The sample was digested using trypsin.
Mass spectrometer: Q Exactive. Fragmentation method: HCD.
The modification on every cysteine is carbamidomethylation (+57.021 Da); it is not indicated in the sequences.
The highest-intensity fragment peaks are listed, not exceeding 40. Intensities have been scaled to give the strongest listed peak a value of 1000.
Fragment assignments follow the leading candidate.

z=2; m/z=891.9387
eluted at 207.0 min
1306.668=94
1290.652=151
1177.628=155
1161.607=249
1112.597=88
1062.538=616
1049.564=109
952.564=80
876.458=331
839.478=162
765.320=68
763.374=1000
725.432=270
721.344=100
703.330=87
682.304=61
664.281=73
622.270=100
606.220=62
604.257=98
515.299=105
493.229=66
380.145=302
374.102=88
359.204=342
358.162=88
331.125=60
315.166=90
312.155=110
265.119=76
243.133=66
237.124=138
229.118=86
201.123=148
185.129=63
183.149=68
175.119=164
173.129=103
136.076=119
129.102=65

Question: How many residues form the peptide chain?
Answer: Residue count: 15.

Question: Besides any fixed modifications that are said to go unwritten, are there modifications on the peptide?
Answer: No modification to report.

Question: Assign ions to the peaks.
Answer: 136.076 is Y immonium, 175.119 is y1, 201.123 is DL-CO internal, 229.118 is DL internal, 237.124 is a2, 243.133 is LE internal, 265.119 is b2, 358.162 is DLE internal, 380.145 is b3, 493.229 is b4, 604.257 is b5-H2O, 622.270 is b5, 703.330 is b6-H2O, 721.344 is b6, 763.374 is y7, 876.458 is y8, 1062.538 is y9, 1161.607 is y10, 1290.652 is y11

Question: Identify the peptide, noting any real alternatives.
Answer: TYDLEVWLPGAEAYR - confident, 99%
Probable second peptide in the scan: EDM[Oxidation]PYLPDGTPVDICLNPLGVPSR (3+, m/z 891.10): 359.204 is y3, 725.432 is y7, 839.478 is y8, 952.564 is y9, 1112.597 is y10